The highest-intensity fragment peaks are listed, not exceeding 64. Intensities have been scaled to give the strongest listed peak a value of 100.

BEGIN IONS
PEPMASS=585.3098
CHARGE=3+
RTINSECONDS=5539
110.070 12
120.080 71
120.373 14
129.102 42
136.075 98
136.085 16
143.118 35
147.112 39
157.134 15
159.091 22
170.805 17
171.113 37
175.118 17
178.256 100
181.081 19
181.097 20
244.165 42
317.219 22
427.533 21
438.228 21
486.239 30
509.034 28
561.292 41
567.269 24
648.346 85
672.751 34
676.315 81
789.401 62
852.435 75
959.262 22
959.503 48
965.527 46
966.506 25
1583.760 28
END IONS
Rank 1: RVTQYFGLLN(deam)EDLGK
Certainty: 98%
Mods: deamidation on N10; Calculated monoisotopic mass: 1752.9046 Da; Explained intensity: 60%; Bond coverage: 8 of 14; Precursor neutral mass: 1752.908 Da; Order not shown by the fragments: R1-Y5, E11-D12, L13-G14
What each peak is: 147.112 (y1 +K); 317.219 (y3 +LG); 561.292 (y5 +ED); 676.315 (y6 +N(deam)); 789.401 (y7 +L); 959.503 (y9 +GL); 648.346 (b5); 852.435 (b7 +FG); 965.527 (b8 +L); 129.102 (y1-H2O); 120.080 (b2-NH3++); 143.118 (int. GL-CO); 171.113 (int. GL); 136.075 (imm. Y)

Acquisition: Digestion: trypsin. Fragmentation was carried out by HCD.